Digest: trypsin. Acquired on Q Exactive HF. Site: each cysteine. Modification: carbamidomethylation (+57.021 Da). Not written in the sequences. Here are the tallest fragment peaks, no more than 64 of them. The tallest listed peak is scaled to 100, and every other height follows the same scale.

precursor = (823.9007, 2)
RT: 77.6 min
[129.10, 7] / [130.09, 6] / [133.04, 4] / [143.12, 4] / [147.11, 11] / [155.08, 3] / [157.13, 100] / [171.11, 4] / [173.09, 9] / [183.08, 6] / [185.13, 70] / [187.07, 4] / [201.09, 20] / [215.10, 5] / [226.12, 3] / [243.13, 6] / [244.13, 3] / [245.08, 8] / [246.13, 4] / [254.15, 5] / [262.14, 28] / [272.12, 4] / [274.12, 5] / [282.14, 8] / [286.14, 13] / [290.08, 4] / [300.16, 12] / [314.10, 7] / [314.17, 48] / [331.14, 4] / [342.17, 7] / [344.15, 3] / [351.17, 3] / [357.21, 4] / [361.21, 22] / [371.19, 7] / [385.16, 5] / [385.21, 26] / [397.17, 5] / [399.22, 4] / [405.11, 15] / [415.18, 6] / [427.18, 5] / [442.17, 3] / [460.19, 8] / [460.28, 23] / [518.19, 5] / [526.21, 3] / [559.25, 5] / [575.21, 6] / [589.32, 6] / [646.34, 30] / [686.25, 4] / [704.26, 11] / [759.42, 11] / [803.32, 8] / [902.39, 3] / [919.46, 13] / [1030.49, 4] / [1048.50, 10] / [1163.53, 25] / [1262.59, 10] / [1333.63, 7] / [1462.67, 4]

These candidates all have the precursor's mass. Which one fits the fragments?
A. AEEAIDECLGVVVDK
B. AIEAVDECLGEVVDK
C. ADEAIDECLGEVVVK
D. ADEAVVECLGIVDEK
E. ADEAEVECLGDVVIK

Final answer: B, AIEAVDECLGEVVDK. For the b and y ions, the match counts are 5 for A, 16 for B, 2 for C, 2 for D and 2 for E.

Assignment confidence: 0.99
Labelled peaks: 147.11 -> y1, 262.14 -> y2, 361.21 -> y3, 460.28 -> y4, 589.32 -> y5, 646.34 -> y6, 759.42 -> y7, 919.46 -> y8, 1048.50 -> y9, 1163.53 -> y10, 1262.59 -> y11, 1333.63 -> y12, 1462.67 -> y13, 185.13 -> b2, 314.17 -> b3, 385.21 -> b4, 129.10 -> y1-H2O, 130.09 -> y1-NH3, 244.13 -> y2-H2O, 1030.49 -> y9-H2O, 157.13 -> a2, 357.21 -> a4, 143.12 -> int(AV-CO), 171.11 -> int(AV), 173.09 -> int(EA-CO), 183.08 -> int(EA-H2O), 187.07 -> int(GE), 201.09 -> int(EA), 215.10 -> int(VD), 243.13 -> int(IE), 245.08 -> int(DE), 246.13 -> int(CL-CO), 274.12 -> int(CL), 282.14 -> int(EAV-H2O), 286.14 -> int(AVD), 290.08 -> int(EC), 300.16 -> int(EAV), 331.14 -> int(CLG), 344.15 -> int(VDE), 399.22 -> int(LGEV), 405.11 -> int(DEC), 415.18 -> int(EAVD), 460.19 -> int(ECLG), 518.19 -> int(DECL), 133.04 -> Imm-C(cam)